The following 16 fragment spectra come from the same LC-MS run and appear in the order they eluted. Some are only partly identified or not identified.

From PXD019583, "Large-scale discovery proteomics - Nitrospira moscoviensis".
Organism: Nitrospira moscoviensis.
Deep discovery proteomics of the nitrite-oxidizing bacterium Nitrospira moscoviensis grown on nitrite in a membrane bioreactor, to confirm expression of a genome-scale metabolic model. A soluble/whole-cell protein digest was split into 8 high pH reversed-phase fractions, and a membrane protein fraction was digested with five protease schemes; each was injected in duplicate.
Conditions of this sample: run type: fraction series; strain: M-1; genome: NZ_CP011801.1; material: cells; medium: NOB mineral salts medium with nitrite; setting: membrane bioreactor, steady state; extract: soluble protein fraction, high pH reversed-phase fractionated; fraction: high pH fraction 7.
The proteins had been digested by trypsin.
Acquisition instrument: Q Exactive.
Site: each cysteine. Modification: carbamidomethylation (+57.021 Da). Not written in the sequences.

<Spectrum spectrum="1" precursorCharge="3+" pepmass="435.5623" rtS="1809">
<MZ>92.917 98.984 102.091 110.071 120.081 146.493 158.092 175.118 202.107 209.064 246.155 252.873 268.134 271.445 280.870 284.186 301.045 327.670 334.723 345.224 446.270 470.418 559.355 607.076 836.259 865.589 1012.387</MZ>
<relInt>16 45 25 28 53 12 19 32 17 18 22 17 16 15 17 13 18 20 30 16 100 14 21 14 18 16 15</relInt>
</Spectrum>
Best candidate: M[Oxidation]VAHSGFITVAR - 0.90
Mods: oxidation on M1
Explained intensity: 45%
Ion assignments: {"imm(H)": 110.07, "imm(F)": 120.08, "y1-NH3": 158.09, "y1": 175.12, "y2": 246.16, "y3": 345.22, "y4": 446.27, "y5": 559.36}

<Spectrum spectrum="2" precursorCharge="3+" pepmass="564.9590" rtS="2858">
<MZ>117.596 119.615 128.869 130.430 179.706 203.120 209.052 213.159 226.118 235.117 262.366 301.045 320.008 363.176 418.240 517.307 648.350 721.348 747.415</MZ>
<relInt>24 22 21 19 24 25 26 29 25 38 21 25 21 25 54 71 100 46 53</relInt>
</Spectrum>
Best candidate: MNPHQLPQVMVATAR - 0.90
Mods: none
Explained intensity: 62%
Ion assignments: {"int. PQ": 226.12, "int. PH": 235.12, "int. PHQ": 363.18, "y4": 418.24, "y5": 517.31, "y6": 648.35, "b6": 721.35, "y7": 747.42}

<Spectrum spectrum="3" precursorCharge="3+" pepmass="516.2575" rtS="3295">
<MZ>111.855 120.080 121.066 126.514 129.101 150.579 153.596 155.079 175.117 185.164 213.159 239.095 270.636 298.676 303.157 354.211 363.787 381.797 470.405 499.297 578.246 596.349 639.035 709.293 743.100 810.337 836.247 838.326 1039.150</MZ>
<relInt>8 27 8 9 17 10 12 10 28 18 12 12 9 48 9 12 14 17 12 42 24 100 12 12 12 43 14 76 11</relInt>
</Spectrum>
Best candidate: RFGCGMEIPGGPLR - 0.90
Mods: only the fixed ones
Explained intensity: 64%
Ion assignments: {"imm(F)": 120.08, "int. PG": 155.08, "y1": 175.12, "y6++": 298.68, "y5": 499.30, "b5": 578.25, "y6": 596.35, "b6": 709.29, "a7": 810.34, "b7": 838.33}

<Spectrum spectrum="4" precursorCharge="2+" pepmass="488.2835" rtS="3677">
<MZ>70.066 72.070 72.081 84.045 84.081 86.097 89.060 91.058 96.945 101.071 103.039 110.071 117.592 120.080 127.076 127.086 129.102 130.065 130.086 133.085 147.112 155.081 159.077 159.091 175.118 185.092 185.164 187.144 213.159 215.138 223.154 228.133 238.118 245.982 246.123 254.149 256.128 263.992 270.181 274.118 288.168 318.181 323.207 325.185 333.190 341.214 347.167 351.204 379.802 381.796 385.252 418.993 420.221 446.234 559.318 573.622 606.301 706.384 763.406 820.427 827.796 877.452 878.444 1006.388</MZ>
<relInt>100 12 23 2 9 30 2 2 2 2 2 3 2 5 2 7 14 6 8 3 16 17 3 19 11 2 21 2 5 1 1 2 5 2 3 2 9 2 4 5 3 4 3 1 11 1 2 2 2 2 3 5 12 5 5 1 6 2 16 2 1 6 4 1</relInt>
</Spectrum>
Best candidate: VLGFLVGDR - 0.99
Mods: none
Explained intensity: 29%
Ion assignments: {"imm(V)": 72.08, "imm(L/I)": 86.10, "imm(F)": 120.08, "y1": 175.12, "a2": 185.16, "b2": 213.16, "b3": 270.18, "int. LGF": 318.18, "y3": 347.17, "y4": 446.23, "y5": 559.32, "y6": 706.38, "y7": 763.41}

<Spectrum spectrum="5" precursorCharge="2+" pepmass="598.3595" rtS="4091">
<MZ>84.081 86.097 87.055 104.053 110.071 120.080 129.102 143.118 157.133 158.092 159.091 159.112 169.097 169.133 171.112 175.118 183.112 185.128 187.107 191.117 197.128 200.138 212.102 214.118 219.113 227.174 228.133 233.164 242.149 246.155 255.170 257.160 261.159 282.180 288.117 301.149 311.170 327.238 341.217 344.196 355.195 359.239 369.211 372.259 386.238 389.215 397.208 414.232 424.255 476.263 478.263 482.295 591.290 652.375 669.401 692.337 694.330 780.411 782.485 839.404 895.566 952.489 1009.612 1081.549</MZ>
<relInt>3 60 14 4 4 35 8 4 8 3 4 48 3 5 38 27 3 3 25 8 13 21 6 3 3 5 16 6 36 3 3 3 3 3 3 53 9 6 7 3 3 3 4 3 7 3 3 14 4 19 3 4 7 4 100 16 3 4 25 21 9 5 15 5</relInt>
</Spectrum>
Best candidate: SVNLLPNVLAR - 0.99
Mods: none
Explained intensity: 63%
Ion assignments: {"imm(L/I)": 86.10, "imm(N)": 87.06, "int. LA-CO": 157.13, "y1-NH3": 158.09, "a2": 159.11, "b2-H2O": 169.10, "y1": 175.12, "int. LA": 185.13, "b2": 187.11, "int. NL-CO": 200.14, "int. PN": 212.10, "int. VN": 214.12, "int. LL": 227.17, "int. NL": 228.13, "y2": 246.16, "b3": 301.15, "int. PNV": 311.17, "int. NLL": 341.22, "y3": 359.24, "a4": 386.24, "b4-NH3": 397.21, "b4": 414.23, "int. LPNV": 424.26, "y6-NH3": 652.38, "y6": 669.40, "y7": 782.49, "y8": 895.57, "y9": 1009.61}
Further peaks fit a co-eluting peptide: LGALFTDAMVR [z=2] - b2 171.11, b3 242.15, y4 476.26, y5 591.29, y6 692.34, y7 839.40, y8 952.49

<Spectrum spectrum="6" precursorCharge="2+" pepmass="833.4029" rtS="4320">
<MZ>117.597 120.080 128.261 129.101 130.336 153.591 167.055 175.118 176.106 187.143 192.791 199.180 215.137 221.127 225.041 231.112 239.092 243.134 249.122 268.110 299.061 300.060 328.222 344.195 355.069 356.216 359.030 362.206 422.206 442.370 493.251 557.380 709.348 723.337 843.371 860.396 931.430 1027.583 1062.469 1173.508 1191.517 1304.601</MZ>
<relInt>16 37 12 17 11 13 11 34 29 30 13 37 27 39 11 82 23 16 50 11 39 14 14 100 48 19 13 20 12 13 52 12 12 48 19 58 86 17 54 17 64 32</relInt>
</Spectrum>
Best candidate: FTLLEMAHTEGFNR - 0.99
Mods: none
Explained intensity: 71%
Ion assignments: {"imm(F)": 120.08, "y1": 175.12, "int. TL-CO": 187.14, "int. TL": 215.14, "a2": 221.13, "b2-H2O": 231.11, "int. LE": 243.13, "b2": 249.12, "int. TLL": 328.22, "b3-H2O": 344.20, "int. LLE": 356.22, "b3": 362.21, "y4": 493.25, "y12++": 709.35, "y6": 723.34, "y7-NH3": 843.37, "y7": 860.40, "y8": 931.43, "y9": 1062.47, "y10-H2O": 1173.51, "y10": 1191.52, "y11": 1304.60}

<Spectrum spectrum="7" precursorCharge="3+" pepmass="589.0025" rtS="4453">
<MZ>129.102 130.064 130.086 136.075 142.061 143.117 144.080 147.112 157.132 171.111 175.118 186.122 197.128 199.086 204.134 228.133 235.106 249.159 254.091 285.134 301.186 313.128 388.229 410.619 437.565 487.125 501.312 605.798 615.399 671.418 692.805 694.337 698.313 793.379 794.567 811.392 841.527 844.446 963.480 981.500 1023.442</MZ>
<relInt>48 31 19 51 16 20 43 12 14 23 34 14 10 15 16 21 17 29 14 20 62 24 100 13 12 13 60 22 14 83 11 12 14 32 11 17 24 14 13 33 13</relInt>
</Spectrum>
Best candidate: GSLEHSSIIGIGLIGVGR - 0.90
Mods: none
Explained intensity: 41%
Ion assignments: {"y1": 175.12, "int. GIG": 228.13, "y4": 388.23, "y5": 501.31, "y7": 671.42, "b7": 698.31, "b8-H2O": 793.38, "b8": 811.39, "y9": 841.53, "b10-H2O": 963.48, "b10": 981.50}

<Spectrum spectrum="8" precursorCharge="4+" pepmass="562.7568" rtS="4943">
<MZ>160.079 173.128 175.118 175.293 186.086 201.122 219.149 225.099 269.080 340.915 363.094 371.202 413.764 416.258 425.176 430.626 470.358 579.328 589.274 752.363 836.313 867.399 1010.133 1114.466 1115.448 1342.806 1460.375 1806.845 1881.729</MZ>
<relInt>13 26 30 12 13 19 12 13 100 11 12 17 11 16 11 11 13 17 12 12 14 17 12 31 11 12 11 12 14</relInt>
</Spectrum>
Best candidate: FQGANAEVFGISCDSFFSHK - 0.90
Mods: only the fixed ones
Explained intensity: 17%
Ion assignments: {"y3": 371.20, "b6": 589.27, "y6": 752.36, "y7": 867.40, "y9": 1114.47}

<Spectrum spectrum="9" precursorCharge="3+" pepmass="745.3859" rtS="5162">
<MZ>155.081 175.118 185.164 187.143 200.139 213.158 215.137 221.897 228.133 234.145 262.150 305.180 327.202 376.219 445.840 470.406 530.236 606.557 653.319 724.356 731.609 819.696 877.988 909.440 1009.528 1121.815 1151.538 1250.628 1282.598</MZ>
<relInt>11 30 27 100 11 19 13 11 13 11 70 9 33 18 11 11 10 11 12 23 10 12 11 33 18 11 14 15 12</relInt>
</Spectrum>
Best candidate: IVNIASVVGVMGNAGQANYAASK - 0.90
Mods: none
Explained intensity: 36%
Ion assignments: {"a2": 185.16, "b2": 213.16, "y2": 234.15, "y3": 305.18, "b3": 327.20, "y4": 376.22, "y6": 653.32, "y7": 724.36, "y9": 909.44, "y12": 1151.54, "y13": 1282.60}

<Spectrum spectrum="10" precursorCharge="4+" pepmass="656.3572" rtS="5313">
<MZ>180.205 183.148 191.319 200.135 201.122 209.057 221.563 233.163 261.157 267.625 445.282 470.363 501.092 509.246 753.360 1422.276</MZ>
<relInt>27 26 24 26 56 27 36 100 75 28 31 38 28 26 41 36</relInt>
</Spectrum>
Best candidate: LFISLTDVVINDKDRSDFVAINK - 0.60; alternatively none of these - 0.40
Ion assignments: {"a2": 233.16, "b2": 261.16, "y4": 445.28}

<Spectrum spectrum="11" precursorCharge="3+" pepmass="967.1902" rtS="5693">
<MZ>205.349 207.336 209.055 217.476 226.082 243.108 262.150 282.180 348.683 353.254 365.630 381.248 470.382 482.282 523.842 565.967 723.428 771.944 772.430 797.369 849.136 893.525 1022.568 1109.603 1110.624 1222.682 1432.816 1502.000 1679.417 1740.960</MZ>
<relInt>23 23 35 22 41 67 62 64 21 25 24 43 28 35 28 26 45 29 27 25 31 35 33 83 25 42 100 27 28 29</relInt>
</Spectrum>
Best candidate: NQPALVLTQSTADQPLLSEAVQLGHLR - 0.90
Mods: none
Explained intensity: 57%
Ion assignments: {"b2-NH3": 226.08, "b2": 243.11, "int. PAL": 282.18, "int. PALV": 381.25, "y4": 482.28, "y6": 723.43, "y14-H2O++": 771.94, "y14-NH3++": 772.43, "y8": 893.53, "y9": 1022.57, "y10": 1109.60, "y11": 1222.68, "y13": 1432.82}

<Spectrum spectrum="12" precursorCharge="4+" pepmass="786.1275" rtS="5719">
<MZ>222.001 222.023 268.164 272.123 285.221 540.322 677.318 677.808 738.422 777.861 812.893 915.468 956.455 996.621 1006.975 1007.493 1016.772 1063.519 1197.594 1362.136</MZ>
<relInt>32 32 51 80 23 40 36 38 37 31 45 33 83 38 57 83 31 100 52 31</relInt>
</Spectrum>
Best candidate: AEAFSGADPAVLTGVMASIAHDDDRPGAFPR - 0.90
Mods: none
Explained intensity: 54%
Ion assignments: {"int. PAV": 268.16, "b3": 272.12, "y12++": 677.32, "y15++": 812.89, "y8": 915.47, "y18++": 956.46, "y19++": 1006.98, "y20++": 1063.52, "b28++": 1362.14}

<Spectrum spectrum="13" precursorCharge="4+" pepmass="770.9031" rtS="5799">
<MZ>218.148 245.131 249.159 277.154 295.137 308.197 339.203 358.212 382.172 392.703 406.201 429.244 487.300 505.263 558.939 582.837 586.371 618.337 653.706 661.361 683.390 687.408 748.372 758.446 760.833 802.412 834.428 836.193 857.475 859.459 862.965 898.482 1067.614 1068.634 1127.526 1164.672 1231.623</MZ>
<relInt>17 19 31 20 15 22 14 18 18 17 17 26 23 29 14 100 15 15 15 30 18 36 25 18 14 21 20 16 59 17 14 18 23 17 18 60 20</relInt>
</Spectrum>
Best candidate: GILHYVNTWGEQPLAGLSEEQATVQALR - 0.90
Mods: none
Explained intensity: 19%
Ion assignments: {"y4": 487.30, "y5": 586.37, "b6": 683.39, "y6": 687.41, "b13++": 748.37, "y7": 758.45, "b8": 898.48, "y11": 1231.62}

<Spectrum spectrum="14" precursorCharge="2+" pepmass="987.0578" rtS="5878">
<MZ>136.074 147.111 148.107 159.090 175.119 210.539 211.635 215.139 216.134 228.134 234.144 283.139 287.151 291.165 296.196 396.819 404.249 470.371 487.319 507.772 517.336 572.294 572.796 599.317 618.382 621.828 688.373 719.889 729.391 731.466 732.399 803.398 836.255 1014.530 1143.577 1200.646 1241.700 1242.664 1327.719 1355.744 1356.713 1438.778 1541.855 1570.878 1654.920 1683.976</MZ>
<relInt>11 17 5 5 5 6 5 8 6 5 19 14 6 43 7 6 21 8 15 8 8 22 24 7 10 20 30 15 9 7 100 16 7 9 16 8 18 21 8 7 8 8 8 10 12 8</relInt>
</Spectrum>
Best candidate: FRVTLDPANEVLTLIGSK - 0.99
Mods: none
Explained intensity: 70%
Ion assignments: {"y1": 147.11, "int. TL": 215.14, "y2-H2O": 216.13, "y2": 234.14, "int. PAN": 283.14, "b2-NH3": 287.15, "y3": 291.17, "y4": 404.25, "b9++": 507.77, "y5": 517.34, "b10++": 572.29, "b10++ isotope": 572.80, "y6": 618.38, "b11++": 621.83, "b13-H2O++": 719.89, "y7": 731.47, "b6": 732.40, "b9": 1014.53, "b10": 1143.58, "y12": 1241.70, "b11": 1242.66, "b12": 1355.74, "y13": 1356.71, "b13-H2O": 1438.78, "y15": 1570.88}

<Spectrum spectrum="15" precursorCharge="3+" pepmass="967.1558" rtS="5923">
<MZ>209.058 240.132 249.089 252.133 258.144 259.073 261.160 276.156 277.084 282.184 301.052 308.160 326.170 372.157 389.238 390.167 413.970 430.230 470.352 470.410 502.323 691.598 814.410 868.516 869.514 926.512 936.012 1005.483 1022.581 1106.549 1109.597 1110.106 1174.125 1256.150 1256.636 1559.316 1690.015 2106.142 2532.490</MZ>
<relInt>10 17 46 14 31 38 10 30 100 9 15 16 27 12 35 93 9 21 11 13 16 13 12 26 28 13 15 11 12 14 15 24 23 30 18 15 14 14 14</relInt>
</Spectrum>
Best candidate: M[Oxidation]ELYESLFIIRPSVSDEETAALIEK - 0.90
Mods: oxidation on M1
Explained intensity: 60%
Ion assignments: {"a2": 249.09, "y2-H2O": 258.14, "b2-H2O": 259.07, "int. LF": 261.16, "y2": 276.16, "b2": 277.08, "b3-CH4SO": 326.17, "b3-H2O": 372.16, "y3": 389.24, "b3": 390.17, "y4": 502.32, "y15-NH3++": 814.41, "y17++": 936.01, "y20++": 1109.60, "y20++ isotope": 1110.11, "y21++": 1174.13}

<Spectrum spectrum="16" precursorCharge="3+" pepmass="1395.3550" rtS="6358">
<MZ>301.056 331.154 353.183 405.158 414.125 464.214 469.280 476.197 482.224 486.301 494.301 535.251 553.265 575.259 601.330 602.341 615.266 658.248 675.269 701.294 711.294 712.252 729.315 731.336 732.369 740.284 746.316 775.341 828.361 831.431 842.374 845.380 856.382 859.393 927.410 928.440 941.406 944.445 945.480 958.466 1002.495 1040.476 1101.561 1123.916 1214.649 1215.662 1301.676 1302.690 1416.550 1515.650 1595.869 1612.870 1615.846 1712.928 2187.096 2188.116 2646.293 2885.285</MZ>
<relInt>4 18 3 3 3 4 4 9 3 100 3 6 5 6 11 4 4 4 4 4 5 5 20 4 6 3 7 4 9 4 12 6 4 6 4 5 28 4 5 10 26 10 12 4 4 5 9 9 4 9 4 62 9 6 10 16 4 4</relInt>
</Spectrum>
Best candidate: AINNSDMLVVPDPATACLDPFCAVPTLSLVGNVMDPITR - 0.90
Mods: only the fixed ones
Explained intensity: 63%
Ion assignments: {"int. PFC": 405.16, "y4-NH3": 469.28, "int. PFCA": 476.20, "b5-H2O": 482.22, "y4": 486.30, "int. PFCAV": 575.26, "y5": 601.33, "b6": 615.27, "y6": 732.37, "b7": 746.32, "y7": 831.43, "b8-NH3": 842.37, "b8": 859.39, "y8-NH3": 928.44, "y8": 945.48, "b9": 958.47, "y9": 1002.50, "y10": 1101.56, "y11": 1214.65, "y11 isotope": 1215.66, "y12": 1301.68, "y12 isotope": 1302.69, "y15-NH3": 1595.87, "y15": 1612.87, "y20": 2187.10, "y20 isotope": 2188.12, "y24": 2646.29}